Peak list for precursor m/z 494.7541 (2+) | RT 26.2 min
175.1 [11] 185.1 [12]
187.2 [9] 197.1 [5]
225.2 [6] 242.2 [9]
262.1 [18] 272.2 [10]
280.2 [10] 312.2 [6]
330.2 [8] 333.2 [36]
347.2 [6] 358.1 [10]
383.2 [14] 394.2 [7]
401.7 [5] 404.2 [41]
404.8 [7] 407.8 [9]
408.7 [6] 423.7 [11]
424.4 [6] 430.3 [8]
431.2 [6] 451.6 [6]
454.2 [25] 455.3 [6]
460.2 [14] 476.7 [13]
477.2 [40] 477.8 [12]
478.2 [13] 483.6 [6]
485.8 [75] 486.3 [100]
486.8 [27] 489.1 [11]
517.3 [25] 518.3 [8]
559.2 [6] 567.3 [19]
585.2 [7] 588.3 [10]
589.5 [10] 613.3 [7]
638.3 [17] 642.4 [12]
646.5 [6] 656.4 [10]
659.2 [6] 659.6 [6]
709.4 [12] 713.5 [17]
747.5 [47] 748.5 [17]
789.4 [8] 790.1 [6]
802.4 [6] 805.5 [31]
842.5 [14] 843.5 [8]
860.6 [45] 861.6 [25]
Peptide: EAEAALAASR
Match confidence: very strong
PTMs: none | Molecular formula: C40H69N13O16 | Species: Prymnesium parvum | Neutral mass: 987.494 Da | Order taken from the database: A2-E3
Fragment assignments: y1 (175.1); y2 (262.1); y3 (333.2); y4 (404.2); y5 (517.3); y6 (588.3); y7 (659.2); y9++ (430.3); b3 (330.2); b6 (585.2); b7 (656.4); y7-NH3 (642.4); y9-NH3 (842.5); b3-H2O (312.2); b4-H2O (383.2); b5-H2O (454.2); b6-H2O (567.3); b7-H2O (638.3); b8-H2O (709.4); precursor-H2O++ (485.8); b5-H2O M+1 (455.3); y5 M+1 (518.3); y9-NH3 M+1 (843.5)

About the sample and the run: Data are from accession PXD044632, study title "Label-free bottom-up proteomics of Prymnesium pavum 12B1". Source species: Prymnesium parvum. Experimental condition: strain: 12B1; material: lyophilized cell pellet; extract: tryptic peptides (urea/SDS lysate). Cleavage enzyme: trypsin. Fragmentation: CID; instrument: Orbitrap Fusion. Fragment masses are of low resolution, good to about 0.5 m/z.